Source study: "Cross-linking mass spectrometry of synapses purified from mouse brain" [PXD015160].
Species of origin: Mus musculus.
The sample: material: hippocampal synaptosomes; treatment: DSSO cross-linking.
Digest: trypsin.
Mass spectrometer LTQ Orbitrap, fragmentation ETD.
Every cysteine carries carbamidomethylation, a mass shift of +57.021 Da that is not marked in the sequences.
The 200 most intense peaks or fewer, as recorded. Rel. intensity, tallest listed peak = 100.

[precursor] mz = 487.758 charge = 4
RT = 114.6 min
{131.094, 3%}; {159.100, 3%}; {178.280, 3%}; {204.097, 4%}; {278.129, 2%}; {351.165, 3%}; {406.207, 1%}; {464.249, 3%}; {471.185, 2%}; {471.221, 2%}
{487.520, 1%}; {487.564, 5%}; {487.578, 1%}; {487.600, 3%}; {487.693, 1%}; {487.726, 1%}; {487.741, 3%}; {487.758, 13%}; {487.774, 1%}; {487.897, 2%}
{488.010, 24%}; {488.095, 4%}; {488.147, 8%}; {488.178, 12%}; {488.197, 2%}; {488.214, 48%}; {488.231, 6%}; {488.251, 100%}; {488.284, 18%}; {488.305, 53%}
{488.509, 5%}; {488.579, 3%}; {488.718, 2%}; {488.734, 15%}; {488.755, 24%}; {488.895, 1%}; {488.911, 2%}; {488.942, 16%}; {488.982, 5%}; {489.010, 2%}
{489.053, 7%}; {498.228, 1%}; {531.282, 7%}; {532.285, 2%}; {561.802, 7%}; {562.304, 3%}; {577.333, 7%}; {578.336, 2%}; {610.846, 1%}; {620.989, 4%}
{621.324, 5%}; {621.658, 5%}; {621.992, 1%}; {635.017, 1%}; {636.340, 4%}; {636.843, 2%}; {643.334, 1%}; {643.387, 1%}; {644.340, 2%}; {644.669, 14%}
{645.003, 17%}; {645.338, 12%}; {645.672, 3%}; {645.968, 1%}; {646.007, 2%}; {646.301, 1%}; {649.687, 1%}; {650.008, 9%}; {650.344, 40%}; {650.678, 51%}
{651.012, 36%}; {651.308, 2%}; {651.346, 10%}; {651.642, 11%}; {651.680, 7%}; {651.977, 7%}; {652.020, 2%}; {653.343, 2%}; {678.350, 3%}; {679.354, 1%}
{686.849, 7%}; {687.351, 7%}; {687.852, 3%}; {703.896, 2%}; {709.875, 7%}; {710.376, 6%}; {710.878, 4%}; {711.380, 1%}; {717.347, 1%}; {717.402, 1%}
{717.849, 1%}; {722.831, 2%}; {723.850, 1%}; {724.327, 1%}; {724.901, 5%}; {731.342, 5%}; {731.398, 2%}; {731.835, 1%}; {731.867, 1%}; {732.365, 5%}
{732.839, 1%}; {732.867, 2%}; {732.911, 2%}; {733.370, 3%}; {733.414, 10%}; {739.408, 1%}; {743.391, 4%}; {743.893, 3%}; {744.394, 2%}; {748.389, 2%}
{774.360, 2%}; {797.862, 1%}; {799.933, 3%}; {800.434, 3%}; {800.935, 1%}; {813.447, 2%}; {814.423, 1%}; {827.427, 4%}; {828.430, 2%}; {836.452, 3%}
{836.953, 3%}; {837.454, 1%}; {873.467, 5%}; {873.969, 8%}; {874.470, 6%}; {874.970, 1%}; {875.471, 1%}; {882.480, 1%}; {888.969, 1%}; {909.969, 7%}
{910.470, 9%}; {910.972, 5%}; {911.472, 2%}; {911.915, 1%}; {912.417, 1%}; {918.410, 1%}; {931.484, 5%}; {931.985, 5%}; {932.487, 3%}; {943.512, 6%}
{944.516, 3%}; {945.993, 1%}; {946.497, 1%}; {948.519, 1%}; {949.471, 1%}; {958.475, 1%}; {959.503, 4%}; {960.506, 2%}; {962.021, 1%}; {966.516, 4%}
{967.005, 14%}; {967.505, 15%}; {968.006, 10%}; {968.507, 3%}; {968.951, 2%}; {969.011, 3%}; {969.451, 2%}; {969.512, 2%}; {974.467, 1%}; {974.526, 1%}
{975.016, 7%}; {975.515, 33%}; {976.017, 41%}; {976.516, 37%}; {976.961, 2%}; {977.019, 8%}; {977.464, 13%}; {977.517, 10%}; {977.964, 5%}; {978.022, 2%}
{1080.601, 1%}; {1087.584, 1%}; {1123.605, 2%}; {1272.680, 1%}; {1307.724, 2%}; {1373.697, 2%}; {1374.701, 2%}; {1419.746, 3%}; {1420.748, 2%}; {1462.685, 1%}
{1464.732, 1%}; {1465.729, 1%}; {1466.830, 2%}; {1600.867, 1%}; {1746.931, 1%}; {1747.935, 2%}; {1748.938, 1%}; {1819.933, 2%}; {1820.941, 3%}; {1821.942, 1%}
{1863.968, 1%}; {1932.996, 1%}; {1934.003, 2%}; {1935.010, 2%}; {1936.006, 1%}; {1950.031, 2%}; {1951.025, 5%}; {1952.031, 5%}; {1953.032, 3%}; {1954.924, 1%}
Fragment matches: 131.094 [z1 +K], 278.129 [z2 +M(+15.99)], 531.282 [z4 +RP], 678.350 [z5 +F], 561.802 [z9 2+], 686.849 [z11 2+ +SY], 743.391 [z12 2+ +L], 799.933 [z13 2+ +I], 873.467 [z14 2+ +F], 620.989 [z15 3+ +D], 204.097 [c2 +AD], 351.165 [c3 +F], 464.249 [c4 +I], 577.333 [c5 +L], 827.427 [c7 +SY], 709.875 [c12 2+], 836.452 [c14 2+ +RP], 909.969 [c15 2+ +M(+15.99)], 679.354 [z5+H], 1123.605 [z9+H], 1373.697 [z11+H], 1746.931 [z14+H], 487.758 [prec 4+], 650.008 [prec 3+], 488.010 [prec 4+ 13C], 532.285 [z4 13C], 562.304 [z9 2+ 13C], 578.336 [c5 13C], 621.324 [z15 3+ 13C], 621.658 [z15 3+ 13C2], 621.992 [z15 3+ 13C3], 687.351 [z11 2+ 13C], 687.852 [z11 2+ 13C2], 710.376 [c12 2+ 13C], 710.878 [c12 2+ 13C2], 711.380 [c12 2+ 13C3], 743.893 [z12 2+ 13C], 744.394 [z12 2+ 13C2], 800.434 [z13 2+ 13C], 800.935 [z13 2+ 13C2], 828.430 [c7 13C], 836.953 [c14 2+ 13C], 837.454 [c14 2+ 13C2], 873.969 [z14 2+ 13C], 874.470 [z14 2+ 13C2], 874.970 [z14 2+ 13C3], 910.470 [c15 2+ 13C], 910.972 [c15 2+ 13C2], 911.472 [c15 2+ 13C3], 1374.701 [z11+H 13C], 1747.935 [z14+H 13C], 1748.938 [z14+H 13C2]
Proposed peptide: ADFILSYHPPIFRPM(+15.99)K - 99%
PTMs: oxidation on M15
Chemical formula: C93H138N22O22S
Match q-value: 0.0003